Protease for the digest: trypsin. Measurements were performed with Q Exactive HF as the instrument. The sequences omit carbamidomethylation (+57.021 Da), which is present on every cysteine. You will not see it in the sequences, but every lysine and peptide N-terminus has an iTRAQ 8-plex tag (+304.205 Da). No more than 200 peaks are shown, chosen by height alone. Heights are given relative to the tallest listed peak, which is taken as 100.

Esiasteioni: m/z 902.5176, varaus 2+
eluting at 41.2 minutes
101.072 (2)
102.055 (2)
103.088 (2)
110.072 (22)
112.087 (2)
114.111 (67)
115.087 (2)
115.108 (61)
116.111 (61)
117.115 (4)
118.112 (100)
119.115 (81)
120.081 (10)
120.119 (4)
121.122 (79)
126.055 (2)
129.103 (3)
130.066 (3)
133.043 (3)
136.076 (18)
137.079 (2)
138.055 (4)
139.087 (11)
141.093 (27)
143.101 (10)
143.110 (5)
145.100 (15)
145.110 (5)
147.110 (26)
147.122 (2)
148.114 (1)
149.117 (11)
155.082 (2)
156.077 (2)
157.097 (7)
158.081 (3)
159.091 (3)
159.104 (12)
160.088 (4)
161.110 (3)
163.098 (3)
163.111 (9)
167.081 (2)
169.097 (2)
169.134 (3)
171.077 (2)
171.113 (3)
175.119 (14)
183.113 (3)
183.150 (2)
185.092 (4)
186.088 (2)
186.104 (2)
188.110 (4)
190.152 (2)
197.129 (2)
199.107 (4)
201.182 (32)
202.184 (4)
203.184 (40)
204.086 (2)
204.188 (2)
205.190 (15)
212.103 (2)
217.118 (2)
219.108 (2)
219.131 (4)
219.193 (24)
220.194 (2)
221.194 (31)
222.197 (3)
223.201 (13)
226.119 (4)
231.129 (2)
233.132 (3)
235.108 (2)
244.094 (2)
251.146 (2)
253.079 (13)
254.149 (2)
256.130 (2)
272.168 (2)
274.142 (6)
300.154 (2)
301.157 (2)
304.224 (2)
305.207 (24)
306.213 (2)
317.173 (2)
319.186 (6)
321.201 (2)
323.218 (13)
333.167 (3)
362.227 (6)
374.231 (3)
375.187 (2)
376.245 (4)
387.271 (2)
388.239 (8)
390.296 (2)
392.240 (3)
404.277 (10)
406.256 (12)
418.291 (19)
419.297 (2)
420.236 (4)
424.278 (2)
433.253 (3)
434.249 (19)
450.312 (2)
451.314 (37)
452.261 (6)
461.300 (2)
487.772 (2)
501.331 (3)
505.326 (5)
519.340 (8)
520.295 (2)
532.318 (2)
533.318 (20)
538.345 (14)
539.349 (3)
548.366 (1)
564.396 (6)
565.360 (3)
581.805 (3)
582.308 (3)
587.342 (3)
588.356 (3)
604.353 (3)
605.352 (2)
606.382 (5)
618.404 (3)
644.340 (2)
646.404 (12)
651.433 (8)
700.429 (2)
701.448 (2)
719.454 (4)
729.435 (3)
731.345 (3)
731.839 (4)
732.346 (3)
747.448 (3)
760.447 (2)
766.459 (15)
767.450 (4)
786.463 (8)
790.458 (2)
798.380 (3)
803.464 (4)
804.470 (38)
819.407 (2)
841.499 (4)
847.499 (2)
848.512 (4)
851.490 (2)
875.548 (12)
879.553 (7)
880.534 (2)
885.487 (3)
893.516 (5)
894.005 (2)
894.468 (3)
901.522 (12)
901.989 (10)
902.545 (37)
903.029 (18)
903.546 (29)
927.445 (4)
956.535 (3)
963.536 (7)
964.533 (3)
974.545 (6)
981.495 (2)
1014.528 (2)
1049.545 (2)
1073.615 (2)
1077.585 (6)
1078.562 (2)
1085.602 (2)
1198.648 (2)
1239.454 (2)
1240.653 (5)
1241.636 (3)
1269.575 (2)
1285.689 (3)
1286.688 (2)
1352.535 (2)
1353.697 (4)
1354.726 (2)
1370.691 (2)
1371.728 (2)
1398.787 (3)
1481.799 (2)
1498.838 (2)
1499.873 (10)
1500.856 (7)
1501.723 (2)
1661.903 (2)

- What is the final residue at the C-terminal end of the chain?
  Lysine, K.

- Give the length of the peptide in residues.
  10 amino acid residues.

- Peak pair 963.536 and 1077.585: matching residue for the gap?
  Between the peaks lies a gap of 114.049, matching asparagine (N), for which the residue mass is 114.043.

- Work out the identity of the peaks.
  y1	451.314
y2	564.396
y4	841.499
y5	956.535
y7	1198.648
y8	1285.689
y9	1398.787
b1	406.256
b2	519.340
b3	606.382
b4	719.454
b5	848.512
b6	963.536
b7	1077.585
b8	1240.653
b9	1353.697
b2-18	501.331
b3-18	588.356
b4-18	701.448
precursor-18^2	893.516
precursor-17^2	894.005
immonium E	102.055
immonium Y	136.076
reporter ion	114.111
reporter ion	115.108
reporter ion	116.111
reporter ion	117.115
reporter ion	118.112
reporter ion	119.115
reporter ion	120.119
reporter ion	121.122
immonium Y 13C	137.079
b6 13C	964.533
y8 13C	1286.688

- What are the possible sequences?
  TISLEDNYLK [confident, 99%]

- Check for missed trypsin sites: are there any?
  No.